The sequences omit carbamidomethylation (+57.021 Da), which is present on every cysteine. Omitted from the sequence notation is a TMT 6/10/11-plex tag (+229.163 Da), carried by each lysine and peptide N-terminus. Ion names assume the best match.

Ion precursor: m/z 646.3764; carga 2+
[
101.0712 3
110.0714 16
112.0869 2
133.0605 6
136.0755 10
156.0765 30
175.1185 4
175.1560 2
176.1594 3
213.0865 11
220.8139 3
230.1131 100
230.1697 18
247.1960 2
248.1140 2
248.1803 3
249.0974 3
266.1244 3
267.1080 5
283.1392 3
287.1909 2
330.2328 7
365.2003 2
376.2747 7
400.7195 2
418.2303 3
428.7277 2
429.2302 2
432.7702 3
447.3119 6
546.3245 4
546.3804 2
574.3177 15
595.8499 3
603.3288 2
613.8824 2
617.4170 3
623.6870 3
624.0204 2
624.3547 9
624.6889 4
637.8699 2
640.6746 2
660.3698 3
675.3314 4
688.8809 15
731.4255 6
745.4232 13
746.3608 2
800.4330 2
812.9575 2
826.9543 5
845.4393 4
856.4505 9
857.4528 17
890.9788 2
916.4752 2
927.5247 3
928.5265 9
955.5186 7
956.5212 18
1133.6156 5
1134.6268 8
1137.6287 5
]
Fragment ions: {"y1 +K": 376.2747, "y2 +A": 447.3119, "y3 +V": 546.3804, "y4 +A": 617.4170, "b1 +G": 287.1909, "b2 +M": 418.2303, "b4 +QE": 675.3314, "b6 +AV": 845.4393, "b7 +A": 916.4752, "imm(Q)": 101.0712, "cleaved tag": 230.1697}
Assignment: GMQEAVAK
Assignment confidence: 90%
PTMs: only the fixed ones; Calculated monoisotopic mass: 1290.7372 Da; Mass error: +0.8 ppm; Cleavages seen: 6 of 7; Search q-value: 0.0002; Measured neutral mass: 1290.738 Da

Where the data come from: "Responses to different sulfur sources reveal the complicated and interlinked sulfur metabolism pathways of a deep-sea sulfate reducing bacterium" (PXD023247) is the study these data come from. This sample is of Oceanidesulfovibrio marinus origin. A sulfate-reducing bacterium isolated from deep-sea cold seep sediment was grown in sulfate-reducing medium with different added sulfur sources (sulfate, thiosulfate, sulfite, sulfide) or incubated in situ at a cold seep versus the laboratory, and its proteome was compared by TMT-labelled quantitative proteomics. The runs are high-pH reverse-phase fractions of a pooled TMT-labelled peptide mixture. The sample: run type: fraction series; strain: CS1; material: cells. The sample was digested using trypsin. The fragmentation method was HCD, and the measurements were made on Q Exactive Plus.